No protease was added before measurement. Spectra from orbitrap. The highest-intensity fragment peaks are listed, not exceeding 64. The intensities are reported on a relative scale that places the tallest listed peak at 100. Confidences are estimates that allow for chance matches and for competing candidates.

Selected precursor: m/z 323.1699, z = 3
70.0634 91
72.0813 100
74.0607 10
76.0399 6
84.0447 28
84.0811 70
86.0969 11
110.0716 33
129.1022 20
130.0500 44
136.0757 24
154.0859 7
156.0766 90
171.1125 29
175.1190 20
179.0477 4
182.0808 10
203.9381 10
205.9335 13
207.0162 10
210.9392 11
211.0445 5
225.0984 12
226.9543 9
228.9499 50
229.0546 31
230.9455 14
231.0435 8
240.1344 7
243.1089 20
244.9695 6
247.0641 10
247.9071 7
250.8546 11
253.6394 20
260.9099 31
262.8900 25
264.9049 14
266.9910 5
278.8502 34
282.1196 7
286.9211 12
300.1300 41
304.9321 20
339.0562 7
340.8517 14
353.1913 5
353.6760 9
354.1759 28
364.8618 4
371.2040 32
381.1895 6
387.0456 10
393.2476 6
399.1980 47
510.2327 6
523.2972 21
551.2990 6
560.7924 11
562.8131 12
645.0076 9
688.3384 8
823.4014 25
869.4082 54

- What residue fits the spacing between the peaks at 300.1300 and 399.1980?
  The gap is 99.0680, which matches valine (V), residue mass 99.0684.

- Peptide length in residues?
  The peptide is 9 residues long.

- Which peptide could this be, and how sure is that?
    KQNPTVGSH	0.99

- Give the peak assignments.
  156.0766: y1; 243.1089: y2; 300.1300: y3; 399.1980: y4; 371.2040: b3; 225.0984: y2-H2O; 282.1196: y3-H2O; 381.1895: y4-H2O; 240.1344: b2-NH3; 353.1913: b3-H2O; 354.1759: b3-NH3; 551.2990: b5-H2O; 70.0634: imm P; 72.0813: imm V; 74.0607: imm T; 84.0447: imm Q-NH3; 84.0811: imm K-NH3; 110.0716: imm H

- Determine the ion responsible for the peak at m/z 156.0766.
  The ion y1 accounts for m/z 156.0766: the last residue (H), charge 1+.

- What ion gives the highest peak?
  m/z 72.0813 is assigned as imm V, that is, the immonium ion of valine.

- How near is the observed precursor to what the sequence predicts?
  Taking 323.1700 as the calculated m/z, the error equals -0.4 ppm.